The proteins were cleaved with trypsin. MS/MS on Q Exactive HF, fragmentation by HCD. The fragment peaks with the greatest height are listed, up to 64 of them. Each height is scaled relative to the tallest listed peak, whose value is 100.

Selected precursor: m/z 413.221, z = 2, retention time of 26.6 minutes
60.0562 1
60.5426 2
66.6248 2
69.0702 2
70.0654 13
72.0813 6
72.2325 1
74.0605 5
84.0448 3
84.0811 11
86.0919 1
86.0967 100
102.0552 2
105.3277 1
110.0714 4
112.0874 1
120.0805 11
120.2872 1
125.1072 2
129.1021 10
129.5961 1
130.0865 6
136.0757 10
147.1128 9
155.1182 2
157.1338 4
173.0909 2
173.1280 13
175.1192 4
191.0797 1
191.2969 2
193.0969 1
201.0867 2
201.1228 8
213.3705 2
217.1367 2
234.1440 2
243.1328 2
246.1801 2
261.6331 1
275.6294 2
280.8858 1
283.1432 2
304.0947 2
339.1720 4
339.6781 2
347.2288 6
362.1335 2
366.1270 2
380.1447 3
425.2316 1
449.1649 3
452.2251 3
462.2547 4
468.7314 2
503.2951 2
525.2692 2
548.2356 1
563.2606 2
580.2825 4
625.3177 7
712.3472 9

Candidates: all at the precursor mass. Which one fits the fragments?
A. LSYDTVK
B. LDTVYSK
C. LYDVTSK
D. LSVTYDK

A.

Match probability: 99%
Fragment annotation: imm(V) (72.0813) | imm(T) (74.0605) | imm(K-NH3) (84.0811) | imm(L/I) (86.0967) | y1-H2O (129.1021) | y1-NH3 (130.0865) | imm(Y) (136.0757) | y1 (147.1128) | a2 (173.1280) | b2 (201.1228) | y2 (246.1801) | y3 (347.2288) | YDT-H2O internal (362.1335) | SYD internal (366.1270) | YDT internal (380.1447) | y4 (462.2547) | y5 (625.3177) | y6 (712.3472)